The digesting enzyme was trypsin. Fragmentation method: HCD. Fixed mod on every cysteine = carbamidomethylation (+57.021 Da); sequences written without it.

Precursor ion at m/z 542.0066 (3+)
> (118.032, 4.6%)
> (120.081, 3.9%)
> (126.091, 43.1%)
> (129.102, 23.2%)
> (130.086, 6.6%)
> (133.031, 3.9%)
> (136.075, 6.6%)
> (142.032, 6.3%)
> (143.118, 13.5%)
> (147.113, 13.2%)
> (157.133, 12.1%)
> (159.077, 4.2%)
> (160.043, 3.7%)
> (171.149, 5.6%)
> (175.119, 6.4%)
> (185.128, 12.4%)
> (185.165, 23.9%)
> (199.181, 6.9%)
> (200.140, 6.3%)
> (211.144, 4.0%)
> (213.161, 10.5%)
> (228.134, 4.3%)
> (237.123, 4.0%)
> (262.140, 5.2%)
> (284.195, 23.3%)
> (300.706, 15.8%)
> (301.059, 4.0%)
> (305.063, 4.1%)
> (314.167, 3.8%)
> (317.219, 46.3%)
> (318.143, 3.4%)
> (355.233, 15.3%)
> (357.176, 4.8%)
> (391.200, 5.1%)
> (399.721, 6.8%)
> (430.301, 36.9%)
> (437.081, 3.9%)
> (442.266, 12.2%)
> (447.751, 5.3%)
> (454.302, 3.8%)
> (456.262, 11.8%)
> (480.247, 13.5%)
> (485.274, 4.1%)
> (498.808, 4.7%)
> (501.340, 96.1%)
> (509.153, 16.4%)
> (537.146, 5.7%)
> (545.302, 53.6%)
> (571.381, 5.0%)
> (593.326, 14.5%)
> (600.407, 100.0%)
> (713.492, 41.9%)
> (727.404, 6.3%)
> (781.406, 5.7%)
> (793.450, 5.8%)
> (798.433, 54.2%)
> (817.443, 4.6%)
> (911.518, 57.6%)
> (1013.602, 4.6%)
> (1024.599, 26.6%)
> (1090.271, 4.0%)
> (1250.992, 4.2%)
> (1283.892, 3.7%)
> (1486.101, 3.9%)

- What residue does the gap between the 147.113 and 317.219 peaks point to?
  gap=170.106; residue=lysine (K) with acetylation; residue mass=170.106

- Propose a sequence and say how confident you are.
  LKENLEALLVALK[+42.0106]K
Reliability: 90%

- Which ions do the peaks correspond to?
  600.407: y5; 501.340: y4; 911.518: b8; 798.433: b7; 317.219: y2; 126.091: imm K(ac)-NH3; 713.492: y6; 430.301: y3; 1024.599: b9; 185.165: internal LV-CO; 284.195: internal LK[+42.0106]; 129.102: y1-H2O; 300.706: y5++; 355.233: internal ALK[+42.0106]; 143.118: imm K(ac); 147.113: y1; 185.128: internal AL; 157.133: internal AL-CO; 456.262: b8++; 213.161: internal LV; 399.721: b7++; 130.086: y1-NH3; 200.140: internal NL-CO; 727.404: b6; 781.406: b7-NH3; 447.751: b8-NH3++; 357.176: internal ENL; 228.134: internal NL; 485.274: b4; 454.302: internal VALK[+42.0106]

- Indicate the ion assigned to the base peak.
  That peak, m/z 600.407, is y5: the last 5 residues (VALKK), charge 1+.